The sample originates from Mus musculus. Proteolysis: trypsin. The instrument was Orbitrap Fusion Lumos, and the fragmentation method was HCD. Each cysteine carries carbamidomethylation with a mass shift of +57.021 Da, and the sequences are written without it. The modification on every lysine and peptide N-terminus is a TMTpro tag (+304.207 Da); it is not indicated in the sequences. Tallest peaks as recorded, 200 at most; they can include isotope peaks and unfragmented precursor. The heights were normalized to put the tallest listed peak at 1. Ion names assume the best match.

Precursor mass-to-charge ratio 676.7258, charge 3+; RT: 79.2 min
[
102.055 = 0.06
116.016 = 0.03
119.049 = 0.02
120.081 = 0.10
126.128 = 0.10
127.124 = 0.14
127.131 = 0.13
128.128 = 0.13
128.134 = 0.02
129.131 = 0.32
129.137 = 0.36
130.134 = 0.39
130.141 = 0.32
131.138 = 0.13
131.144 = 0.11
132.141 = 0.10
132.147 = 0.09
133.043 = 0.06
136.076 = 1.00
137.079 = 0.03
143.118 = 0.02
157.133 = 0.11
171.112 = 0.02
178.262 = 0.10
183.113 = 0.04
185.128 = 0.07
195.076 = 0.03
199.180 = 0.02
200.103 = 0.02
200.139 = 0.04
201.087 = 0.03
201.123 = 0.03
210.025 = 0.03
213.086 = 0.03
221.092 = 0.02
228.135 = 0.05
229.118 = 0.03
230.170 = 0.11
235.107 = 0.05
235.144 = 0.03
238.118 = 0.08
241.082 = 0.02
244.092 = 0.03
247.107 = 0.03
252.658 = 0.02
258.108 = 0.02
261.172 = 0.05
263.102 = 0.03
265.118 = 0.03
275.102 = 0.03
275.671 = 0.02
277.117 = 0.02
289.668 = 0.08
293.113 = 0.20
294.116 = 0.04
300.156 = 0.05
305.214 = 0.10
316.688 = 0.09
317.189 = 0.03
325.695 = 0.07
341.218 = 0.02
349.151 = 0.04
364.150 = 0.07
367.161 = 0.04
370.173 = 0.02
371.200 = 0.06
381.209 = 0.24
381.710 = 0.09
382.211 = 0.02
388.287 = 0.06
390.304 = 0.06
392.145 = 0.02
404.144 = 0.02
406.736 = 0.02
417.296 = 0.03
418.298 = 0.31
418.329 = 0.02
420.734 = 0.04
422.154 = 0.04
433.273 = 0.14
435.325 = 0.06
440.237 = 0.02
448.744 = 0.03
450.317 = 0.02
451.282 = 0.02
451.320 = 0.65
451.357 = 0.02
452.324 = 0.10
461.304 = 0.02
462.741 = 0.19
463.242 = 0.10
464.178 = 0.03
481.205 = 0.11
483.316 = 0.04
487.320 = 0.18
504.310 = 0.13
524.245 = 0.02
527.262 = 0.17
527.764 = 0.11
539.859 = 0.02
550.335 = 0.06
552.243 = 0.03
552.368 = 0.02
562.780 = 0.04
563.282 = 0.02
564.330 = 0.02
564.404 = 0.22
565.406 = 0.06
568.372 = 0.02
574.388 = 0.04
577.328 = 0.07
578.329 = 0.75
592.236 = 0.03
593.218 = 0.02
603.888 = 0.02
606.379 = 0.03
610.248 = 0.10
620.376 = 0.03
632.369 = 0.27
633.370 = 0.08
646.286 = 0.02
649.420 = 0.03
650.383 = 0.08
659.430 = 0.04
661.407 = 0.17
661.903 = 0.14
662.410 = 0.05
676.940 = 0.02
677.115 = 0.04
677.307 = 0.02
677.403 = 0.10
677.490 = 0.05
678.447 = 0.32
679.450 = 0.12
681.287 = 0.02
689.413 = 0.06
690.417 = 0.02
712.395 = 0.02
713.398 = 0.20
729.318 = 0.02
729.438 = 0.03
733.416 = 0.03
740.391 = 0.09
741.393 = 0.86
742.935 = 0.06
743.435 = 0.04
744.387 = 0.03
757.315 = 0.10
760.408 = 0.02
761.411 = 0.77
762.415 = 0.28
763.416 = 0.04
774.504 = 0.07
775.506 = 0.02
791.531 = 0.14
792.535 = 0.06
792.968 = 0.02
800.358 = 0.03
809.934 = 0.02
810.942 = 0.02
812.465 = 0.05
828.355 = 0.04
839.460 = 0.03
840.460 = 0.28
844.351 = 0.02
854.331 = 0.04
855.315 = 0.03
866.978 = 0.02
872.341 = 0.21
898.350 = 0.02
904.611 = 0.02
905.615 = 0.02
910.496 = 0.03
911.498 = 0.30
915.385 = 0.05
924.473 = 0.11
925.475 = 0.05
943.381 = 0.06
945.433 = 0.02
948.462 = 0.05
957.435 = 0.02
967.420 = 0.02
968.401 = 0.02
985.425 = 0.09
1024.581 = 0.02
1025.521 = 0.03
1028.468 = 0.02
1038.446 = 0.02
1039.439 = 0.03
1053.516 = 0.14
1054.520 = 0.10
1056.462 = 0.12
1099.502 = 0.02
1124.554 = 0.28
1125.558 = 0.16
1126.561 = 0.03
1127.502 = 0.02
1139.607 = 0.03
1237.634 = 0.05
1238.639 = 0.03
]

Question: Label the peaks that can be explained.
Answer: 451.320 y1; 564.404 y2; 678.447 y3; 791.531 y4; 904.611 y5; 433.273 b1; 504.310 b2; 632.369 b3; 761.411 b4; 924.473 b5; 1053.516 b6; 1124.554 b7; 1237.634 b8; 774.504 y4-NH3; 744.387 b4-NH3; 733.416 a4; 1025.521 a6; 341.218 int(LLN); 364.150 int(YEA); 404.144 int(EYE-H2O); 422.154 int(EYE); 102.055 imm E; 136.076 imm Y; 305.214 intact tag; 126.128 tag reporter; 127.124 tag reporter; 127.131 tag reporter; 128.128 tag reporter; 128.134 tag reporter; 129.131 tag reporter; 129.137 tag reporter; 130.134 tag reporter; 130.141 tag reporter; 131.138 tag reporter; 131.144 tag reporter; 132.141 tag reporter; 132.147 tag reporter; 137.079 imm Y isotope; 452.324 y1 isotope; 565.406 y2 isotope; 633.370 b3 isotope; 679.450 y3 isotope; 762.415 b4 isotope; 763.416 b4 2nd isotope; 775.506 y4-NH3 isotope; 792.535 y4 isotope; 905.615 y5 isotope; 925.475 b5 isotope; 1054.520 b6 isotope; 1125.558 b7 isotope; 1126.561 b7 2nd isotope; 1238.639 b8 isotope

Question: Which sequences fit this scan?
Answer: QAQEYEALLNIK
How sure: 0.99

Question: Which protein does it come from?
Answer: Keratin, type I cytoskeletal 18 (Krt18, P05784), residues 352 to 363.

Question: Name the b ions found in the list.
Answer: b1, b2, b3, b4, b5, b6, b7 and b8.

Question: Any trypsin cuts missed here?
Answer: None were missed.

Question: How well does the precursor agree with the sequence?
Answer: The theoretical value, m/z 676.7256, yields a relative error of +0.4 ppm.